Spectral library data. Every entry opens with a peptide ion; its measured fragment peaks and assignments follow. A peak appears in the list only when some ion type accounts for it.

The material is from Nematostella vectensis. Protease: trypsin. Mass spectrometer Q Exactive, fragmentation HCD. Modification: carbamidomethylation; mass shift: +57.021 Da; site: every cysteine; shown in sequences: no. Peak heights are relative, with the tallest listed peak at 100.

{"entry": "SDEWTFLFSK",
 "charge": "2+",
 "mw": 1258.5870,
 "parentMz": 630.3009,
 "mzs": [102.055, 120.081, 129.102, 130.086, 147.113, 159.092, 175.072, 203.066, 234.145, 249.124, 288.134, 332.108, 362.207, 381.214, 494.299, 641.368, 742.414, 928.491],
 "intensities": [35, 70, 45, 13, 23, 73, 48, 100, 43, 12, 46, 39, 12, 54, 28, 31, 59, 29],
 "annotation": ["imm E", "imm F", "y1-H2O+", "y1-NH3+", "y1+", "imm W", "a2+", "b2+", "y2+", "int TF", "int WT", "b3+", "int TFL", "y3+", "y4+", "y5+", "y6+", "y7+"]}
Certainty: 99%